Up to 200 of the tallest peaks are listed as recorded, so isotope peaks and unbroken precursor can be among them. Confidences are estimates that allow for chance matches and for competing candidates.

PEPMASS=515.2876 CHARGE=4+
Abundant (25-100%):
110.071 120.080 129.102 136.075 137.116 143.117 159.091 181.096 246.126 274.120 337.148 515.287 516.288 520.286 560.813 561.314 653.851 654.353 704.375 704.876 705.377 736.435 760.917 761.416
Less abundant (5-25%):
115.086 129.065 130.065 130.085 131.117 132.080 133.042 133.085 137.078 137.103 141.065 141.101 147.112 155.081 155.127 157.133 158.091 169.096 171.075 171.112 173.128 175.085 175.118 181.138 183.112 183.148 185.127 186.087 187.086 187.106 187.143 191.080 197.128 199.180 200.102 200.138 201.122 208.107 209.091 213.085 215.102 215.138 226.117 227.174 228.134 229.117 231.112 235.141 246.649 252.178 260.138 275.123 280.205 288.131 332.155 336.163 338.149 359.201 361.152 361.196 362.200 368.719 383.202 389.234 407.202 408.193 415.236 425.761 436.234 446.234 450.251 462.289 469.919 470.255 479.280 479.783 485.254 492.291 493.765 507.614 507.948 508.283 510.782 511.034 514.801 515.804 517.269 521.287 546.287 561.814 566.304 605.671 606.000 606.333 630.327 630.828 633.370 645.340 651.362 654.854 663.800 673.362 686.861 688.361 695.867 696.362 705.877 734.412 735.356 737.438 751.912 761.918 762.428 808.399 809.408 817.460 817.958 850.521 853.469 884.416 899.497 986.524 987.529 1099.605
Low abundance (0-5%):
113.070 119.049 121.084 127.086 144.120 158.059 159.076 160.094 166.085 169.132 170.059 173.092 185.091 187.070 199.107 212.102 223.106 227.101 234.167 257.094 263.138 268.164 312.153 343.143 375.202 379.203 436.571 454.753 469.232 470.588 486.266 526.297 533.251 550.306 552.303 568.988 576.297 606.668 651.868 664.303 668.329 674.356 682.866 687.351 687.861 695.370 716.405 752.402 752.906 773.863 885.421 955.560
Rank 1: QPQAIITWYKRGGSLPSR
Confidence: 99%
Mass error: +2.1 ppm; Share of listed intensity explained: 51%; Bonds covered: 12 of 17; Taxon: Homo sapiens
Peak assignments:
- y1, 175.118
- y3, 359.201
- y7, 673.362
- y8 2+, 415.236
- y9 2+, 479.280
- y10 2+, 560.813
- y11 2+, 653.851
- y11 3+, 436.234
- y12 2+, 704.375
- y12 3+, 469.919
- y13 2+, 760.917
- y13 3+, 507.614
- y14 2+, 817.460
- y15 3+, 568.988
- b2, 226.117
- y1-NH3, 158.091
- y4-NH3 2+, 228.134
- y10-NH3 2+, 552.303
- y11-NH3 2+, 645.340
- y12-H2O 2+, 695.370
- y12-NH3 2+, 695.867
- y13-H2O 2+, 751.912
- y13-NH3 2+, 752.402
- b2-H2O, 208.107
- b2-NH3, 209.091
- b3-H2O, 336.163
- b3-NH3, 337.148
- b4-H2O, 407.202
- b5-H2O, 520.286
- b6-H2O, 633.370
- b7-H2O, 734.412
- precursor-H2O 4+, 510.782
- precursor 4+, 515.287
- internal AI-CO, 157.133
- internal SL-CO, 173.128
- internal SL-H2O, 183.112
- internal PS, 185.091
- internal AI, 185.127
- internal IT-CO, 187.143
- internal IT-H2O, 197.128
- internal II-CO, 199.180
- internal QA, 200.102
- internal SL, 201.122
- internal IT, 215.138
- internal II, 227.174
- internal TW-CO, 260.138
- internal TW, 288.131
- immonium Y, 136.075
- immonium W, 159.091
- immonium Y iso1, 137.078
- immonium W iso1, 160.094
- b3-NH3 iso1, 338.149
- y11 3+ iso1, 436.571
- y12 3+ iso1, 470.255
- y12 3+ iso2, 470.588
- y9 2+ iso1, 479.783
- y13 3+ iso1, 507.948
- y13 3+ iso2, 508.283
- precursor-H2O 4+ iso1, 511.034
- b5-H2O iso1, 521.287
- y10 2+ iso1, 561.314
- y10 2+ iso2, 561.814
- y11 2+ iso1, 654.353
- y11 2+ iso2, 654.854
- y12-NH3 2+ iso1, 696.362
- y12 2+ iso1, 704.876
- y12 2+ iso2, 705.377
- y12 2+ iso3, 705.877
- y13-NH3 2+ iso1, 752.906
- y13 2+ iso1, 761.416
- y13 2+ iso2, 761.918
- y14 2+ iso1, 817.958

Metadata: Sample: Homo sapiens. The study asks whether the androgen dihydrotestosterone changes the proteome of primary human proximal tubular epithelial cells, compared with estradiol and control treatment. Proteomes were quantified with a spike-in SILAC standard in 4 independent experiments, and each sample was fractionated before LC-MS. Sample details: material: primary proximal tubular epithelial cells; method: SILAC spike-in (heavy reference), Q Exactive. Fragmented by HCD.